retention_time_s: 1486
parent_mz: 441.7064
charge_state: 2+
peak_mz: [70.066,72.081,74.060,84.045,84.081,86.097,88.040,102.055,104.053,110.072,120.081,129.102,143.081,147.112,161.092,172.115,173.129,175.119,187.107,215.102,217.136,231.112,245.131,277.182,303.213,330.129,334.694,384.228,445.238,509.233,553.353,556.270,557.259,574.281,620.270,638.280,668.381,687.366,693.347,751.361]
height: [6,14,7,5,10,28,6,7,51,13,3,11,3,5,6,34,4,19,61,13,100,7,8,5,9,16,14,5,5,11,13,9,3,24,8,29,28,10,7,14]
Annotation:
T immonium	74.060
E-H2O immonium	84.045
K-NH3 immonium	84.081
L/I immonium	86.097
E immonium	102.055
M immonium	104.053
y1-H2O+	129.102
y1+	147.112
a2+	217.136
b2+	245.131
y4-CH4SO+	445.238
y4+	509.233
y5-CH4SO+	574.281
y5-H2O+	620.270
y5+	638.280
y6-CH4SO+	687.366
y6+	751.361
Peptide: MIENM[Oxidation]TK
Conf.: 0.99
Mods: oxidation on M5
Calculated monoisotopic mass: 881.3987 Da
Explained intensity: 53%
Bond coverage: 4 of 6
Protein match: Fatty acid synthase subunit alpha (FAS2, P19097)

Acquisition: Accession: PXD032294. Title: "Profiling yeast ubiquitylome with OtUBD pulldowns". The specimen is from Saccharomyces cerevisiae. The digestion used trypsin. Recorded on Q Exactive.